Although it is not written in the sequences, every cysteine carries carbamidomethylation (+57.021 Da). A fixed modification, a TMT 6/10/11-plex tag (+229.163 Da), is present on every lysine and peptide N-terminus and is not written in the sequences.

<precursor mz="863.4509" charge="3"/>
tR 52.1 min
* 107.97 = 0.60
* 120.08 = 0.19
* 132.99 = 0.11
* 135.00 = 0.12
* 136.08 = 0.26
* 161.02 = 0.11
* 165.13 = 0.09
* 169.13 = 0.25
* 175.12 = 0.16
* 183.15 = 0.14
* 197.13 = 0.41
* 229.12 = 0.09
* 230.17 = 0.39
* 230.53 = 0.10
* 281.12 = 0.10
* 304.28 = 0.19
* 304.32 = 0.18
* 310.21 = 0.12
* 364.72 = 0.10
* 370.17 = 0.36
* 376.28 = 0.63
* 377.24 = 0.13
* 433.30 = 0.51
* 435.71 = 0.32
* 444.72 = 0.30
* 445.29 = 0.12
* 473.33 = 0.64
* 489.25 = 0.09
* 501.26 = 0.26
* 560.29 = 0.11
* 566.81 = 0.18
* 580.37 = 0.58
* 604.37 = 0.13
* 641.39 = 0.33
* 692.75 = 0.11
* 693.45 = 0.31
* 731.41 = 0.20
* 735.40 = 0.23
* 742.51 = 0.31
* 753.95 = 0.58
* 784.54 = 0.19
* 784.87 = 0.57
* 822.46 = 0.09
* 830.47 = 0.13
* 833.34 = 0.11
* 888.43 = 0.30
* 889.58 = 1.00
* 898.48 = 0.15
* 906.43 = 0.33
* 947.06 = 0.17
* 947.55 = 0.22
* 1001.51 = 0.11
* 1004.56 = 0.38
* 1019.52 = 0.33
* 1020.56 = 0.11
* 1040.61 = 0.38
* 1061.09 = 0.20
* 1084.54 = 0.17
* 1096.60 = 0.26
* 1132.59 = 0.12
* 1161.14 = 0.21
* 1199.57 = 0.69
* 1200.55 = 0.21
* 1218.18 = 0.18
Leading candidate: VQFMYGEDPSNAMPVIFGK
Confidence: very high
Other possibilities: none
Modifications: only the fixed ones
Formula: C113[13C]8H184N24[15N]2O32S2
Explained intensity: 35%
Neutral mass: 2587.331 Da
Residues the ladder does not order: V1-F3, G6-E7, P9-M13, P14-V15
Assignments:
* 107.97 = 0.60 n/a
* 120.08 = 0.19 immonium F
* 132.99 = 0.11 n/a
* 135.00 = 0.12 n/a
* 136.08 = 0.26 immonium Y
* 161.02 = 0.11 n/a
* 165.13 = 0.09 n/a
* 169.13 = 0.25 n/a
* 175.12 = 0.16 n/a
* 183.15 = 0.14 n/a
* 197.13 = 0.41 n/a
* 229.12 = 0.09 n/a
* 230.17 = 0.39 whole tag
* 230.53 = 0.10 n/a
* 281.12 = 0.10 n/a
* 304.28 = 0.19 n/a
* 304.32 = 0.18 n/a
* 310.21 = 0.12 PVI internal
* 364.72 = 0.10 n/a
* 370.17 = 0.36 PSNA internal
* 376.28 = 0.63 y1
* 377.24 = 0.13 n/a
* 433.30 = 0.51 y2
* 435.71 = 0.32 n/a
* 444.72 = 0.30 n/a
* 445.29 = 0.12 y6^2
* 473.33 = 0.64 n/a
* 489.25 = 0.09 n/a
* 501.26 = 0.26 n/a
* 560.29 = 0.11 n/a
* 566.81 = 0.18 n/a
* 580.37 = 0.58 y3
* 604.37 = 0.13 b3
* 641.39 = 0.33 n/a
* 692.75 = 0.11 n/a
* 693.45 = 0.31 y4
* 731.41 = 0.20 n/a
* 735.40 = 0.23 b4
* 742.51 = 0.31 n/a
* 753.95 = 0.58 n/a
* 784.54 = 0.19 n/a
* 784.87 = 0.57 n/a
* 822.46 = 0.09 n/a
* 830.47 = 0.13 n/a
* 833.34 = 0.11 n/a
* 888.43 = 0.30 n/a
* 889.58 = 1.00 y6
* 898.48 = 0.15 b5
* 906.43 = 0.33 n/a
* 947.06 = 0.17 n/a
* 947.55 = 0.22 n/a
* 1001.51 = 0.11 n/a
* 1004.56 = 0.38 n/a
* 1019.52 = 0.33 n/a
* 1020.56 = 0.11 n/a
* 1040.61 = 0.38 n/a
* 1061.09 = 0.20 n/a
* 1084.54 = 0.17 b7
* 1096.60 = 0.26 n/a
* 1132.59 = 0.12 n/a
* 1161.14 = 0.21 n/a
* 1199.57 = 0.69 b8
* 1200.55 = 0.21 n/a
* 1218.18 = 0.18 n/a
Probable second peptide in the scan: DGSASGTTLLEALDCILPPTRPTDKPLR (4+), giving 175.12 = y1, 489.25 = b3, 560.29 = b4, 742.51 = y4, 1019.52 = b9

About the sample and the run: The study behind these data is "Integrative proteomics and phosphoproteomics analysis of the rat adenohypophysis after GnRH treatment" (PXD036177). Sample from Rattus norvegicus. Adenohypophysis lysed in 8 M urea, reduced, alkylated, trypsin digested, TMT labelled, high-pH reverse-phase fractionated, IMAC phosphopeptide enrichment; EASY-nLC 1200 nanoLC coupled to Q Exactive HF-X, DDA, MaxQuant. Sample details: material: adenohypophysis; multiplexed conditions: negative control and GnRH (gonadorelin) treated. The protease used was trypsin. Fragmentation = HCD.